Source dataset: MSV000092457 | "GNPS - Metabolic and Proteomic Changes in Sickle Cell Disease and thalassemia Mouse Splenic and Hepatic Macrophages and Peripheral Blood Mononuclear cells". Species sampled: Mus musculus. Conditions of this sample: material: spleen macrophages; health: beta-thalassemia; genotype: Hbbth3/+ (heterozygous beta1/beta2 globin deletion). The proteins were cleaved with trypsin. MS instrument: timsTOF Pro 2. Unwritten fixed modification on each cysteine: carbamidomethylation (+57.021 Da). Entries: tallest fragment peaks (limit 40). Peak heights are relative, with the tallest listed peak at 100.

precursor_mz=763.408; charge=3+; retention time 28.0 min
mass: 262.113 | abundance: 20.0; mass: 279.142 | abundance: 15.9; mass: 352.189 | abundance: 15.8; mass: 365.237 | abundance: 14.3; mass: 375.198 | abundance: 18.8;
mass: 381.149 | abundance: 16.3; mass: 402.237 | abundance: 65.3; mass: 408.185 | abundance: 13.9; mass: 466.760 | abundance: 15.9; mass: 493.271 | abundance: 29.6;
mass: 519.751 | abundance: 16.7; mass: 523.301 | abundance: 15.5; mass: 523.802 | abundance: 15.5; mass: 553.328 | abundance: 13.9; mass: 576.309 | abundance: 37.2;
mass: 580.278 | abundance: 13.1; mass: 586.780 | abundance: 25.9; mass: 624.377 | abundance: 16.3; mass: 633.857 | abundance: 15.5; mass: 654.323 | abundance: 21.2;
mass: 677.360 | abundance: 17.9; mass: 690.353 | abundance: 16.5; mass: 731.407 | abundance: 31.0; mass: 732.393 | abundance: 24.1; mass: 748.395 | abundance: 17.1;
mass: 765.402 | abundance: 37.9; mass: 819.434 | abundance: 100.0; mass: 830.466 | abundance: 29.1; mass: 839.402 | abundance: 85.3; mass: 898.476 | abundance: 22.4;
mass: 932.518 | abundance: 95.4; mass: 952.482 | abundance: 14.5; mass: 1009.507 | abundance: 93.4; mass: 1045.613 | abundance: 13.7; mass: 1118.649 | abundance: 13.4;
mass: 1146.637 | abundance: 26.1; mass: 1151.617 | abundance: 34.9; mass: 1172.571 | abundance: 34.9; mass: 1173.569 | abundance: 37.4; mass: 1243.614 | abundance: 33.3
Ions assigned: 402.237 (y4), 654.323 (y6 +DH), 839.402 (y8 +GQ), 952.482 (y9 +I), 1009.507 (y10 +G), 1172.571 (y11 +Y), 586.780 (y11^2+), 1243.614 (y12 +A), 898.476 (y18^2+), 493.271 (b4), 677.360 (b6 +PS), 748.395 (b7 +A), 819.434 (b8 +A), 932.518 (b9 +L), 466.760 (b9^2+), 1045.613 (b10 +L), 523.301 (b10^2+), 381.149 (internal QDH), 523.802 (b10^2+ 13C), 1173.569 (y11 13C)
Sequence: LIHEPSAALLAYGIGQDHPTGK
Assignment confidence: 99%
Close rivals: none found
Calculated monoisotopic mass: 2287.1961 Da
Explained intensity: 64%
Protein: Heat shock 70 kDa protein 14 (Hspa14, Q99M31)
Species: Mus musculus
Order not fixed by the main ion series: L1-E4, P5-S6, G15-Q16, D17-H18, P19-K22